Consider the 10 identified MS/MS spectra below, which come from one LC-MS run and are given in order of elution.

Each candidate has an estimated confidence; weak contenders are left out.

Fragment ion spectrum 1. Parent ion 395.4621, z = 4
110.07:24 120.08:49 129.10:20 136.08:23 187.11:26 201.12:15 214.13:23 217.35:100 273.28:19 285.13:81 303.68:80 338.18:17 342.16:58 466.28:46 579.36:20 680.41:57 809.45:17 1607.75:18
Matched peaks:
m/z 110.07: imm H
m/z 120.08: imm F
m/z 129.10: y_1-H2O
m/z 136.08: imm Y
m/z 285.13: b_2
m/z 342.16: b_3
m/z 466.28: y_3
m/z 579.36: y_4
m/z 680.41: y_5
m/z 809.45: y_6
Assignment: FHGLTDVETIYRK
Posterior probability: 99%
Measured neutral mass: 1577.819 Da

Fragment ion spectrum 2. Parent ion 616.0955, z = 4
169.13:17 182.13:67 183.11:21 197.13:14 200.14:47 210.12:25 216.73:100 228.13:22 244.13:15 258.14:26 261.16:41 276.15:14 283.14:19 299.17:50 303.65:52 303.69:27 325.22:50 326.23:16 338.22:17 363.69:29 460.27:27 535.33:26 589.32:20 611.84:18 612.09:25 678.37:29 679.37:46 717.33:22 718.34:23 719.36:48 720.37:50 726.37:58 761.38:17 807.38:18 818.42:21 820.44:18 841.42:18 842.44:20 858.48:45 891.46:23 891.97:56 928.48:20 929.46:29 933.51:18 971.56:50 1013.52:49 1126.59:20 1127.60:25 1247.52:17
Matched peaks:
m/z 200.14: a_2
m/z 210.12: b_2-H2O
m/z 228.13: b_2
m/z 258.14: y_2-H2O
m/z 276.15: y_2
m/z 325.22: int(VKP)
m/z 338.22: b_3-H2O
m/z 363.69: y_6++
m/z 460.27: y_4
m/z 535.33: b_5-NH3
m/z 589.32: y_5
m/z 611.84: b_11++
m/z 726.37: y_6
m/z 891.46: y_16++
m/z 1013.52: y_9
m/z 1126.59: y_10
m/z 1127.60: y_10 isotope
Assignment: QVKPVKPSDDKLLSSIHEAIEK
Posterior probability: 90%
Measured neutral mass: 2460.353 Da

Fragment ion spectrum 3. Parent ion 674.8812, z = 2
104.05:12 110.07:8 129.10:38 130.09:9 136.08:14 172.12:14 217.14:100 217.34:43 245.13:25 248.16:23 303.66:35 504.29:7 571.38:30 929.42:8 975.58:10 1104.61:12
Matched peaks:
m/z 104.05: imm M
m/z 129.10: y_1-H2O
m/z 130.09: y_1-NH3
m/z 217.14: a_2
m/z 245.13: b_2
m/z 248.16: y_2
m/z 571.38: y_5
m/z 975.58: y_8
Assignment: MIEFEKPIITK
Posterior probability: 90%
Measured neutral mass: 1347.748 Da

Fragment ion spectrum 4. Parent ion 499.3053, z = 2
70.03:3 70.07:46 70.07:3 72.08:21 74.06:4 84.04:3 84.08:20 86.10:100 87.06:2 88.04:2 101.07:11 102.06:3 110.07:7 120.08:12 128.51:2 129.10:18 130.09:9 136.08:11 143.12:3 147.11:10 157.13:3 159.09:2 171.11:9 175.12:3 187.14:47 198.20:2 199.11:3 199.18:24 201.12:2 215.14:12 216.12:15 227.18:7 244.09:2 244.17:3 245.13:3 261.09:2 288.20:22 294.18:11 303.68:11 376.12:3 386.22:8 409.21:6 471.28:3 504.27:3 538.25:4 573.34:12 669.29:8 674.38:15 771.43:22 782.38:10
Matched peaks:
m/z 70.07: imm P
m/z 74.06: imm T
m/z 86.10: imm L/I
m/z 88.04: imm D
m/z 143.12: int(GI-CO)
m/z 171.11: int(GI)
m/z 175.12: y_1
m/z 199.11: int(PT)
m/z 199.18: a_2
m/z 227.18: b_2
m/z 288.20: y_2
m/z 386.22: y_7++
m/z 573.34: y_5
m/z 674.38: y_6
m/z 771.43: y_7
Assignment: IIPTGIDLR
Posterior probability: 99%
Measured neutral mass: 996.596 Da

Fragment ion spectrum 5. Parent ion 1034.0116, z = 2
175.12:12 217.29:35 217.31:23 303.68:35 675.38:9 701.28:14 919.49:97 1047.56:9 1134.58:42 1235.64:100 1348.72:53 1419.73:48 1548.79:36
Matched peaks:
m/z 175.12: y_1
m/z 675.38: y_6
m/z 701.28: b_8-H2O
m/z 919.49: y_8
m/z 1047.56: y_9
m/z 1134.58: y_10
m/z 1235.64: y_11
m/z 1348.72: y_12
m/z 1548.79: y_14
Assignment: GGGPSYEAITSQPFGSIKDR
Posterior probability: 90%
Measured neutral mass: 2066.009 Da

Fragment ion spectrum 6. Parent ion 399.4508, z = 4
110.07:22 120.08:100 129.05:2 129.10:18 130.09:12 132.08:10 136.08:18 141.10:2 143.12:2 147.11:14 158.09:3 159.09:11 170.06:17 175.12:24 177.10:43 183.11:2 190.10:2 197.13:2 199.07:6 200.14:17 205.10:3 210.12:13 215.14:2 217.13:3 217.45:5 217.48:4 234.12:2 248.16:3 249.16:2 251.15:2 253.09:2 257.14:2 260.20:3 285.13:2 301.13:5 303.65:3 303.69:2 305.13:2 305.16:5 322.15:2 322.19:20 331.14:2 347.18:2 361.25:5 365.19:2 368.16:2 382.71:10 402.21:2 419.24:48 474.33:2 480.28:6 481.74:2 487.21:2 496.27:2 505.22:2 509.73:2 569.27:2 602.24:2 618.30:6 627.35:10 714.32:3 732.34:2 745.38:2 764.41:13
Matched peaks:
m/z 110.07: imm H
m/z 120.08: imm F
m/z 136.08: imm Y
m/z 158.09: y_1-NH3
m/z 159.09: imm W
m/z 175.12: y_1
m/z 177.10: int(FG-CO)
m/z 205.10: int(FG)
m/z 210.12: y_3++
m/z 253.09: int(HD)
m/z 301.13: int(YH)
m/z 305.16: y_2-NH3
m/z 322.15: a_2
m/z 322.19: y_2
m/z 402.21: y_3-NH3
m/z 419.24: y_3
m/z 487.21: b_3
m/z 602.24: b_4
Assignment: WYHDKEFGLPFR
Posterior probability: 90%
Measured neutral mass: 1593.774 Da

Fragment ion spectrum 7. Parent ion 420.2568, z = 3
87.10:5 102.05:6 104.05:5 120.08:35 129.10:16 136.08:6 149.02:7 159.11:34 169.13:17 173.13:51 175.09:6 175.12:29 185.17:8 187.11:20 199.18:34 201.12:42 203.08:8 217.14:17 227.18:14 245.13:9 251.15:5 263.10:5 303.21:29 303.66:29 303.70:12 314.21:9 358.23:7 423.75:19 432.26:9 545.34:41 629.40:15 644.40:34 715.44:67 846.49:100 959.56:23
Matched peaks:
m/z 102.05: imm E
m/z 104.05: imm M
m/z 159.11: a_2
m/z 173.13: int(SL-CO)
m/z 175.09: int(MA-CO)
m/z 175.12: y_1
m/z 187.11: b_2
m/z 199.18: int(LI-CO)
m/z 201.12: int(SL)
m/z 203.08: int(MA)
m/z 217.14: int(IM-CO)
m/z 227.18: int(LI)
m/z 245.13: int(IM)
m/z 303.21: y_2
m/z 314.21: int(SLI)
m/z 358.23: y_6++
m/z 423.75: y_7++
m/z 432.26: y_3
m/z 545.34: y_4
m/z 644.40: y_5
m/z 715.44: y_6
m/z 846.49: y_7
m/z 959.56: y_8
Assignment: VSLIMAVLEKR
Posterior probability: 99%
Measured neutral mass: 1257.749 Da

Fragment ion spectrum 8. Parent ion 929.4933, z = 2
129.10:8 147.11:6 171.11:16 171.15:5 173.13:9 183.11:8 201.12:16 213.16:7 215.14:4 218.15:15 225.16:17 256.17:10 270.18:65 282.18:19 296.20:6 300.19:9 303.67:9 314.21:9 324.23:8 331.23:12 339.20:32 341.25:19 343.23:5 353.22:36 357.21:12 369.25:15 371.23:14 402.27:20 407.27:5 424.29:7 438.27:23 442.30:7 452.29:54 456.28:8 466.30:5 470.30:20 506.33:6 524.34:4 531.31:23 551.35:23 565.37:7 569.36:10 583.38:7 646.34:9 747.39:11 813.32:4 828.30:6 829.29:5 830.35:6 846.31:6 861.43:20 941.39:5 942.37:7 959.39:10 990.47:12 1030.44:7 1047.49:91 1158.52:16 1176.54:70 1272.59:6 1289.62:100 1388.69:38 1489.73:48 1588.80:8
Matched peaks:
m/z 129.10: y_1-H2O
m/z 147.11: y_1
m/z 171.11: b_2
m/z 201.12: y_2-NH3
m/z 213.16: int(VL)
m/z 218.15: y_2
m/z 256.17: int(GVV)
m/z 270.18: b_3
m/z 282.18: int(VVT-H2O)
m/z 300.19: int(VVT)
m/z 314.21: y_3-NH3
m/z 331.23: y_3
m/z 341.25: a_4
m/z 357.21: int(GVVT)
m/z 369.25: b_4
m/z 402.27: y_4
m/z 442.30: a_5
m/z 452.29: b_5-H2O
m/z 470.30: b_5
m/z 531.31: y_5
m/z 551.35: b_6-H2O
m/z 569.36: b_6
m/z 646.34: y_6
m/z 747.39: y_7
m/z 861.43: y_8
m/z 990.47: y_9
m/z 1047.49: y_10
m/z 1158.52: y_11-H2O
m/z 1176.54: y_11
m/z 1272.59: y_12-NH3
m/z 1289.62: y_12
m/z 1388.69: y_13
m/z 1489.73: y_14
m/z 1588.80: y_15
Assignment: IGVVTVLEGENTDEALAK
Posterior probability: 99%
Measured neutral mass: 1856.972 Da

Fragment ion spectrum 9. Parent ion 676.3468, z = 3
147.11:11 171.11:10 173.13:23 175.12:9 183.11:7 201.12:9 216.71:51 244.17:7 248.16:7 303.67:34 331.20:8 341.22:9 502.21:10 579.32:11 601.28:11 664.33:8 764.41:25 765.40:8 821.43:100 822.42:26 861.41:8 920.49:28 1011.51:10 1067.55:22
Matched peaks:
m/z 171.11: b_2
m/z 175.12: y_1
m/z 579.32: y_5
m/z 764.41: y_7
m/z 821.43: y_8
m/z 822.42: y_16++
m/z 861.41: b_9
m/z 920.49: y_9
m/z 1067.55: y_10
Assignment: VAVNYGADAVFVGGQAYGLR
Posterior probability: 90%
Measured neutral mass: 2026.019 Da

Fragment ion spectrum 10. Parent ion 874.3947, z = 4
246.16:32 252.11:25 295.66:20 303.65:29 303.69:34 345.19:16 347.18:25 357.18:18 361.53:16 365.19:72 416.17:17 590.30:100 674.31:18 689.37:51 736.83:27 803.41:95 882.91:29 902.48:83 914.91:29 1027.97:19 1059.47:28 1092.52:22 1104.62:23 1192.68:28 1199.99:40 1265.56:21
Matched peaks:
m/z 246.16: y_2
m/z 252.11: b_2
m/z 295.66: b_5++
m/z 345.19: b_6++
m/z 347.18: b_3-H2O
m/z 365.19: b_3
m/z 590.30: b_5
m/z 689.37: b_6
m/z 736.83: y_13++
m/z 803.41: b_7
m/z 902.48: b_8
m/z 914.91: y_16++
m/z 1059.47: y_19++
Assignment: HNLPQVNVMNDDGTMNELAGEFAGM[Oxidation]DRFEAR
Posterior probability: 85%
Close rivals: something unlisted 15%
Measured neutral mass: 3493.550 Da

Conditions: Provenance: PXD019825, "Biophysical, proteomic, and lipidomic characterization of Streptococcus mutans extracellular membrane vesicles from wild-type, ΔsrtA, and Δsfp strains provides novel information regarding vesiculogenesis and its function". Organism: Streptococcus mutans serotype C. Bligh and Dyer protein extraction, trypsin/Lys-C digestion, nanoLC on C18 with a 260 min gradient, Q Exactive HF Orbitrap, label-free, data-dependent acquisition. Recorded for this sample: material: cytoplasmic membrane; medium: Terleckyj defined medium; genotype: wild type. Digestion enzyme: trypsin. Instrument | Q Exactive HF.